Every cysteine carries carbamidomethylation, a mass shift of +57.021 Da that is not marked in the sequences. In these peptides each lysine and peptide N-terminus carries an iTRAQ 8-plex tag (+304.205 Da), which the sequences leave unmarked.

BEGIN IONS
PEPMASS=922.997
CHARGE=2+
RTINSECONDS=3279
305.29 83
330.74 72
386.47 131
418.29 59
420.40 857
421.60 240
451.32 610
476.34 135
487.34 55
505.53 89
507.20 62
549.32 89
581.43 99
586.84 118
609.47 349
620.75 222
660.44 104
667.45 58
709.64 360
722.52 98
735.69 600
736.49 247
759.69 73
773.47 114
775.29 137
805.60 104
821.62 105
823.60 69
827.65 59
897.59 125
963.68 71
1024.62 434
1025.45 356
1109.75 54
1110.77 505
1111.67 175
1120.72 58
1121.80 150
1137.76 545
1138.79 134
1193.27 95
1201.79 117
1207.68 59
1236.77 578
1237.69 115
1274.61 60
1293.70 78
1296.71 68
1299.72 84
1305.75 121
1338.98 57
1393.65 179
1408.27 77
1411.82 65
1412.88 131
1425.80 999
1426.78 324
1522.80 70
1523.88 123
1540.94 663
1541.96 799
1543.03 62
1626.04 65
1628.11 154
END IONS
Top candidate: N[Deamidated]SLDCEIVSAK
Match confidence: 0.98
Modifications: deamidation on N1 | Formula: C64[13C]14H133N19[15N]2O27S | Theoretical neutral mass: 1843.9811 Da | Intensity explained: 58% | Cleavages seen: 8 of 10 | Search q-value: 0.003 | Protein match: Adenylyl cyclase-associated protein 1 (Cap1, Q08163)
Explained peaks: 420.40 [b1], 451.32 [y1], 505.53 [y2-NH3], 507.20 [b2], 609.47 [y3], 620.75 [b3], 735.69 [b4], 736.49 [b4 iso1], 821.62 [y5], 1024.62 [b6], 1025.45 [b6 iso1], 1109.75 [a7], 1110.77 [y7], 1111.67 [y7 iso1], 1120.72 [b7-NH3], 1137.76 [b7], 1138.79 [b7 iso1], 1207.68 [y8-H2O], 1236.77 [b8], 1237.69 [b8 iso1], 1305.75 [b9-H2O], 1338.98 [y9], 1425.80 [y10], 1426.78 [y10 iso1]

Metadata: Sample source (organism): Rattus rattus. Rat INS-1E insulinoma cells were treated with palmitate or thapsigargin over a time course (0, 4, 16, 24 h) in biological duplicate, each set labelled with iTRAQ 8-plex. The study maps the beta-cell proteome response to lipotoxicity and ER stress. Sample conditions: material: INS-1E insulinoma cells; strain: INS-1E. Protein cleavage by trypsin. The fragmentation method was CID, and the measurements were made on LTQ Orbitrap Velos. MS2 resolution: low (0.5 m/z tolerance).